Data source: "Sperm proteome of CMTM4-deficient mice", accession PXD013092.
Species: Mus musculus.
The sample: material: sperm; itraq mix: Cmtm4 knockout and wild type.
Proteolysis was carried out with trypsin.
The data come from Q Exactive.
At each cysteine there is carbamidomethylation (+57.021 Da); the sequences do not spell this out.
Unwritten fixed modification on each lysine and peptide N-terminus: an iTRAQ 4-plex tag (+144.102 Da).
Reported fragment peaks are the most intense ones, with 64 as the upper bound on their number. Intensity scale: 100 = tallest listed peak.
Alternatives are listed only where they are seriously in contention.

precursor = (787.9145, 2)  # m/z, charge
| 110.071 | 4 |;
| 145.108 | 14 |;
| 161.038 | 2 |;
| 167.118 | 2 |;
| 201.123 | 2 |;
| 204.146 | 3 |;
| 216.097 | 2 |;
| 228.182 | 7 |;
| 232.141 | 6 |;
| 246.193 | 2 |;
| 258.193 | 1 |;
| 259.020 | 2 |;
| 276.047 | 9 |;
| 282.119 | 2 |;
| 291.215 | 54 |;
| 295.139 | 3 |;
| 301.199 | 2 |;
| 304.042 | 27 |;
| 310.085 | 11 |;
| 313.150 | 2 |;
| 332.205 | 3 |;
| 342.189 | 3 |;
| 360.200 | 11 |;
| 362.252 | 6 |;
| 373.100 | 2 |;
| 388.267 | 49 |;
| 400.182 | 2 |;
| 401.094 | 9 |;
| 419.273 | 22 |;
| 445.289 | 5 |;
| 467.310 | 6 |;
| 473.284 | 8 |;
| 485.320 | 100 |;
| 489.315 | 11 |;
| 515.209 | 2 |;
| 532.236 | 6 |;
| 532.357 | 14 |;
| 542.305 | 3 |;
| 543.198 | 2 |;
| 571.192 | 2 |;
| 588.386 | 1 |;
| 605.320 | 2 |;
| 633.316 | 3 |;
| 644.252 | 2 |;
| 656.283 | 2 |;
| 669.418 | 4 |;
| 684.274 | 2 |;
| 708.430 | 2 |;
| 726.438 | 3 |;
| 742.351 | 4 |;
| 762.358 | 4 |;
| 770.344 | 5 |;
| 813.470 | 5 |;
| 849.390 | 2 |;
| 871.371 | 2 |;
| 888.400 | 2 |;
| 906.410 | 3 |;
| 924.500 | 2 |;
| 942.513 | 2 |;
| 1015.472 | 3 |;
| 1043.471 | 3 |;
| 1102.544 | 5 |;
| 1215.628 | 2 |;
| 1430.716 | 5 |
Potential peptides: {"SQLCESGHLGAK": "99%"}
PTMs: only the fixed ones
Formula: C60[13C]6H111N19[15N]2O21S
Mass error: +1.2 ppm
Bonds covered: 11 of 11
Precursor neutral mass: 1573.814 Da
Fragment ions:
y_1 291.215
y_2 362.252
y_3 419.273
y_4 532.357
y_5 669.418
y_6 726.438
y_7 813.470
y_8 942.513
y_9 1102.544
y_10 1215.628
b_1 232.141
b_2 360.200
b_3 473.284
b_4 633.316
b_5 762.358
b_6 849.390
b_7 906.410
b_8 1043.471
y_8-H2O 924.500
b_2-H2O 342.189
b_7-H2O 888.400
a_1 204.146
a_2 332.205
a_3 445.289
a_4 605.320
a_8 1015.472
SGH internal 282.119
imm. H 110.071
tag ion 145.108